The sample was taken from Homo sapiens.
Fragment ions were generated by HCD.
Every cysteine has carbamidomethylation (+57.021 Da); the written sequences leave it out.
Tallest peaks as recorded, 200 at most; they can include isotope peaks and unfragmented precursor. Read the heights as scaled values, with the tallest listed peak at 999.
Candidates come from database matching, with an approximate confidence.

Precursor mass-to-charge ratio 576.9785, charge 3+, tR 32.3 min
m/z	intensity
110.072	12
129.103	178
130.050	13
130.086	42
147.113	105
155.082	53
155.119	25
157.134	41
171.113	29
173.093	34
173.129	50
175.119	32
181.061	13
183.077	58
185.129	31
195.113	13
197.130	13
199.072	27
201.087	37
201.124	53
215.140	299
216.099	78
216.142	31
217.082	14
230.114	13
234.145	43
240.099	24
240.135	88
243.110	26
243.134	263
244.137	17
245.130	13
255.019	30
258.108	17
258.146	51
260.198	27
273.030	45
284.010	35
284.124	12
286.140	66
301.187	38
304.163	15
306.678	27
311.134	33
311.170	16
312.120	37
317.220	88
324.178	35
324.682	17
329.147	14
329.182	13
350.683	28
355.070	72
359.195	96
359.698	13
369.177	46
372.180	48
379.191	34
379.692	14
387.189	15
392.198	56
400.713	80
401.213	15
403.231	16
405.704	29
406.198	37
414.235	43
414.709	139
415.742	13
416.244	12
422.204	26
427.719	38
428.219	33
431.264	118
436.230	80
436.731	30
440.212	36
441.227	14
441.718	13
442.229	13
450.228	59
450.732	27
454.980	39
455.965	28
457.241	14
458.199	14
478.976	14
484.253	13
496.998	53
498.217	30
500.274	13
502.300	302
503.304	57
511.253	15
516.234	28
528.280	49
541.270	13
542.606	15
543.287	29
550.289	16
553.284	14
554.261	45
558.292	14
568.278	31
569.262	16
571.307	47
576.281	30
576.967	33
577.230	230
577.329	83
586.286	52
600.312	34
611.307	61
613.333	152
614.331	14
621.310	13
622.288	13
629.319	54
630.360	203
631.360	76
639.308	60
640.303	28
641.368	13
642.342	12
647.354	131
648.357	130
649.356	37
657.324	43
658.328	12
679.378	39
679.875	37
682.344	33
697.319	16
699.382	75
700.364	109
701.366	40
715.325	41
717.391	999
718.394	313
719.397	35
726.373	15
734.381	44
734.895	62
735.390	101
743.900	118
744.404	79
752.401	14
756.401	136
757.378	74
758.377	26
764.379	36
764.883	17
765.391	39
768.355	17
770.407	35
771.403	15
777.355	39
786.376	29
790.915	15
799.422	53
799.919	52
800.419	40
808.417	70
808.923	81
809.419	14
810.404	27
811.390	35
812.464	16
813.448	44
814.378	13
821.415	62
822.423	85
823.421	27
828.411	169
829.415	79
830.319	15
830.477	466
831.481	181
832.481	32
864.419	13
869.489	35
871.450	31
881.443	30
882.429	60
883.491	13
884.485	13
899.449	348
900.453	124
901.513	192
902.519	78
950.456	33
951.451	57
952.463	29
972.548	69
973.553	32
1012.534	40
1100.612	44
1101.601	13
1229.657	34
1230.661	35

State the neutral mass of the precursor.
By the relation M = (m/z − 1.00728) × 3, M is 1727.914 Da.

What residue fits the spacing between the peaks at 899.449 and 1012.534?
The gap amounts to 113.085; the matching residue is leucine or isoleucine (L/I) at residue mass 113.084.

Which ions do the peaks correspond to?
[(147.11, "y1 +K"), (260.20, "y2 +I"), (317.22, "y3 +G"), (431.26, "y4 +N"), (502.30, "y5 +A"), (630.36, "y6 +Q"), (717.39, "y7 +S"), (359.20, "y7 2+"), (830.48, "y8 +L"), (415.74, "y8 2+"), (901.51, "y9 +A"), (972.55, "y10 +A"), (1100.61, "y11 +Q"), (1229.66, "y12 +E"), (679.38, "y13 2+ +K"), (743.90, "y14 2+ +E"), (808.42, "y15 2+ +E"), (243.13, "b2 +LE"), (372.18, "b3 +E"), (500.27, "b4 +K"), (629.32, "b5 +E"), (757.38, "b6 +Q"), (379.19, "b6 2+"), (828.41, "b7 +A"), (414.71, "b7 2+"), (899.45, "b8 +A"), (450.23, "b8 2+"), (1012.53, "b9 +L"), (550.29, "b10 2+ +S"), (129.10, "y1-H2O"), (130.09, "y1-NH3"), (414.24, "y4-NH3"), (613.33, "y6-NH3"), (699.38, "y7-H2O"), (700.36, "y7-NH3"), (350.68, "y7-NH3 2+"), (812.46, "y8-H2O"), (813.45, "y8-NH3"), (883.49, "y9-H2O"), (734.90, "y14-H2O 2+"), (735.39, "y14-NH3 2+"), (799.42, "y15-H2O 2+"), (611.31, "b5-H2O"), (810.40, "b7-H2O"), (811.39, "b7-NH3"), (405.70, "b7-H2O 2+"), (406.20, "b7-NH3 2+"), (881.44, "b8-H2O"), (882.43, "b8-NH3"), (441.23, "b8-H2O 2+"), (441.72, "b8-NH3 2+"), (726.37, "b14-H2O 2+"), (215.14, "a2"), (800.42, "a7"), (871.45, "a8"), (571.31, "p-NH3 3+"), (157.13, "internal AL-CO"), (171.11, "internal GI"), (173.13, "internal LS-CO"), (185.13, "internal AL"), (201.12, "internal LS"), (216.10, "internal SQ"), (230.11, "internal EQ-CO"), (240.10, "internal EQ-H2O"), (240.14, "internal EK-H2O"), (243.11, "internal ANG"), (258.11, "internal EQ"), (258.15, "internal EK"), (311.13, "internal EQA-H2O"), (311.17, "internal LSQ-H2O"), (329.15, "internal EQA"), (329.18, "internal LSQ"), (369.18, "internal EEK-H2O"), (387.19, "internal EEK"), (457.24, "internal KEQA"), (516.23, "internal EEKE"), (216.14, "a2 isotope"), (244.14, "b2 isotope"), (359.70, "y7 2+ isotope"), (379.69, "b6 2+ isotope"), (416.24, "y8 2+ isotope"), (450.73, "b8 2+ isotope"), (503.30, "y5 isotope"), (614.33, "y6-NH3 isotope"), (631.36, "y6 isotope"), (679.88, "y13 2+ isotope"), (701.37, "y7-NH3 isotope"), (718.39, "y7 isotope"), (719.40, "y7 2nd isotope"), (744.40, "y14 2+ isotope"), (758.38, "b6 isotope"), (799.92, "y15-H2O 2+ isotope"), (808.92, "y15 2+ isotope"), (809.42, "y15 2+ 2nd isotope"), (829.42, "b7 isotope"), (831.48, "y8 isotope"), (832.48, "y8 2nd isotope"), (900.45, "b8 isotope"), (902.52, "y9 isotope"), (973.55, "y10 isotope"), (1230.66, "y12 isotope")]

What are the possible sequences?
LEEKEQAALSQANGIK, very strong, 99%